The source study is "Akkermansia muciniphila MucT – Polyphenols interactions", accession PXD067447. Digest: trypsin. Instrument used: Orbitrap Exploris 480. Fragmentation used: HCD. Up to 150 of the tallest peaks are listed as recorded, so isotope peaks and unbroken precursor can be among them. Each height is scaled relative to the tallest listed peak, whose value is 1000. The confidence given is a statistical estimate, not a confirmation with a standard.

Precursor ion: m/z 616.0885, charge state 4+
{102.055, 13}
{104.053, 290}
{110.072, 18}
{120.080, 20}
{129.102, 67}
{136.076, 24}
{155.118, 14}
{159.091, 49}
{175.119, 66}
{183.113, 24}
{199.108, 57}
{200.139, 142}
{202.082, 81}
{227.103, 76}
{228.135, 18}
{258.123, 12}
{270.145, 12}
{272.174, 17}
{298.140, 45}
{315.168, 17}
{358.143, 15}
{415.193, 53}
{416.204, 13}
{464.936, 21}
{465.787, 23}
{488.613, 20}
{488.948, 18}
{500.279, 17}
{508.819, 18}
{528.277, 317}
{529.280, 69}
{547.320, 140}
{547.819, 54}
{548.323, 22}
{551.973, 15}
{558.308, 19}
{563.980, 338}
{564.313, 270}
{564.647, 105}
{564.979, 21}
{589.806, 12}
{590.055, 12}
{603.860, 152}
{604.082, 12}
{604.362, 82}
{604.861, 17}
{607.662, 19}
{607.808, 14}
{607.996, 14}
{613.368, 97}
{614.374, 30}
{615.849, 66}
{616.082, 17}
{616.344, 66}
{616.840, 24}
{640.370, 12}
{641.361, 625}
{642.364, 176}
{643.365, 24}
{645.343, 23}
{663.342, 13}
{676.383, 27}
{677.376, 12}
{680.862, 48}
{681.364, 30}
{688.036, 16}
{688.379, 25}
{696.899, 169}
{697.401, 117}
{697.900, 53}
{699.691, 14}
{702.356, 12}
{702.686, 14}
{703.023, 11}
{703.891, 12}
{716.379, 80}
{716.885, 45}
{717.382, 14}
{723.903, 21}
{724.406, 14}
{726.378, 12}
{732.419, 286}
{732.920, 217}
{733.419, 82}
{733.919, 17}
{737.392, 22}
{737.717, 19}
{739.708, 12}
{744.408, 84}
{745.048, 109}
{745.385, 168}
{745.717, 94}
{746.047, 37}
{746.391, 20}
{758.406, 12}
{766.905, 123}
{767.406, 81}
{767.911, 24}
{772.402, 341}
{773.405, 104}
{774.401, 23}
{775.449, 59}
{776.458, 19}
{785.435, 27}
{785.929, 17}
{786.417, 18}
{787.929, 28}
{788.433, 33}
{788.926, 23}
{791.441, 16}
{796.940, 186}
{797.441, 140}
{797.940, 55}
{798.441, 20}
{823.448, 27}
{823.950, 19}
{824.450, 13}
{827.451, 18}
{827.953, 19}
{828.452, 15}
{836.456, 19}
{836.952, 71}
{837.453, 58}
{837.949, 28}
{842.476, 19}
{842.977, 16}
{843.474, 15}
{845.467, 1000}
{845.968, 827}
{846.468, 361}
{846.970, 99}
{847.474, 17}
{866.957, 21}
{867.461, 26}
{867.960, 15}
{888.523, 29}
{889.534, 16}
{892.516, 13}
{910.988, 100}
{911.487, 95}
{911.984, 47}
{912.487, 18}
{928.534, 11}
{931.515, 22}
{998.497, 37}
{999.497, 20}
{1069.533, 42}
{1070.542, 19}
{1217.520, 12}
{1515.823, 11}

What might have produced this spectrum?
REELIMPEAWLYKMNLIRR
Confidence: 0.99

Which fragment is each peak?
[(102.055, "immonium E"), (104.053, "immonium M"), (136.076, "immonium Y"), (159.091, "immonium W"), (175.119, "y1"), (199.108, "PE-CO internal"), (200.139, "NL-CO internal"), (227.103, "PE internal"), (228.135, "NL internal"), (258.123, "AW internal"), (298.140, "PEA internal"), (358.143, "MPE internal"), (415.193, "b3"), (464.936, "y10+++"), (465.787, "y7++"), (488.613, "y11+++"), (488.948, "y11+++ isotope"), (500.279, "a4"), (528.277, "b4"), (529.280, "b4 isotope"), (547.320, "y8++"), (547.819, "y8++ isotope"), (548.323, "y8++ 2nd isotope"), (563.980, "y13+++"), (564.313, "y13+++ isotope"), (564.647, "y13+++ 2nd isotope"), (564.979, "y13+++ 3rd isotope"), (603.860, "y9++"), (604.362, "y9++ isotope"), (604.861, "y9++ 2nd isotope"), (607.662, "y14+++"), (607.996, "y14+++ isotope"), (613.368, "a5"), (614.374, "a5 isotope"), (616.082, "p++++"), (641.361, "b5"), (642.364, "b5 isotope"), (643.365, "b5 2nd isotope"), (696.899, "y10++"), (697.401, "y10++ isotope"), (697.900, "y10++ 2nd isotope"), (723.903, "y11-NH3++"), (724.406, "y11-NH3++ isotope"), (732.419, "y11++"), (732.920, "y11++ isotope"), (733.419, "y11++ 2nd isotope"), (733.919, "y11++ 3rd isotope"), (744.408, "a6"), (772.402, "b6"), (773.405, "b6 isotope"), (787.929, "y12-H2O++"), (788.433, "y12-NH3++"), (796.940, "y12++"), (797.441, "y12++ isotope"), (797.940, "y12++ 2nd isotope"), (798.441, "y12++ 3rd isotope"), (836.456, "y13-H2O++"), (836.952, "y13-NH3++"), (837.453, "y13-NH3++ isotope"), (837.949, "y13-NH3++ 2nd isotope"), (845.467, "y13++"), (845.968, "y13++ isotope"), (846.468, "y13++ 2nd isotope"), (846.970, "y13++ 3rd isotope"), (910.988, "y14++"), (911.487, "y14++ isotope"), (911.984, "y14++ 2nd isotope"), (912.487, "y14++ 3rd isotope"), (998.497, "b8"), (999.497, "b8 isotope"), (1069.533, "b9"), (1070.542, "b9 isotope")]

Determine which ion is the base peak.
m/z 845.467 is y13++: the last 13 residues (PEAWLYKMNLIRR), charge 2+.

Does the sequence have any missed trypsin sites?
Yes; the enzyme missed 3, after R1, K13 and R18.

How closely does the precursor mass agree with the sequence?
Using the theoretical m/z of 616.0856, one obtains an error of +4.7 ppm.